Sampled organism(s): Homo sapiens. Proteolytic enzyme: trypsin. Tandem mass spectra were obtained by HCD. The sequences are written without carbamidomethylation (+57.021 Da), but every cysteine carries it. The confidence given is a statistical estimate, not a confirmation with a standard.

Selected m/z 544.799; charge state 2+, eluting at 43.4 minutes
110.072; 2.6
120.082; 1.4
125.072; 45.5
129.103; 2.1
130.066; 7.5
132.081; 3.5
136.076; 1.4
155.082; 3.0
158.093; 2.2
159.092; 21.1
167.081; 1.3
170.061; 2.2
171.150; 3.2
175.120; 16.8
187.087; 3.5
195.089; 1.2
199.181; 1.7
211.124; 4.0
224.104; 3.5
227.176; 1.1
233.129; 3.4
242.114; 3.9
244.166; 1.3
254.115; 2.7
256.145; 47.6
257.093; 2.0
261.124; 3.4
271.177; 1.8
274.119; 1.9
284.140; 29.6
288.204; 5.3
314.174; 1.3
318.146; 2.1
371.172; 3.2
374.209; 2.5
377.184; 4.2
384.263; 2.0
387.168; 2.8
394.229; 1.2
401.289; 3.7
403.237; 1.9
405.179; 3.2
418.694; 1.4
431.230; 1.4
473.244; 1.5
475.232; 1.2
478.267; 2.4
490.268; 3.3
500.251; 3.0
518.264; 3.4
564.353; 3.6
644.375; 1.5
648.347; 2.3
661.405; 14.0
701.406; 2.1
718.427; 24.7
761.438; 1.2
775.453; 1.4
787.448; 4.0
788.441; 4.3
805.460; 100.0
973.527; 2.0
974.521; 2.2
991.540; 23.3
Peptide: PWSGPYILR
Estimated probability: 0.99
Modifications: none
Bonds covered: 8 of 8
Neutral mass: 1087.583 Da
Peak labels:
805.46 y7
256.15 a2
284.14 b2
718.43 y6
991.54 y8
159.09 immonium W
175.12 y1
661.41 y5
288.20 y2
788.44 y7-NH3
787.45 y7-H2O
242.11 internal SGP
401.29 y3
564.35 y4
224.10 internal SGP-H2O
261.12 internal PY
233.13 internal PY-CO
405.18 internal SGPY
371.17 b3
155.08 internal GP
374.21 internal PYI
974.52 y8-NH3
158.09 y1-NH3
701.41 y6-NH3
318.15 internal GPY
973.53 y8-H2O
384.26 y3-NH3
274.12 internal WS
403.24 y7(2+)
271.18 y2-NH3
199.18 internal IL-CO
644.38 y5-NH3
431.23 internal GPYI
136.08 immonium Y
394.23 y7-H2O(2+)
227.18 internal IL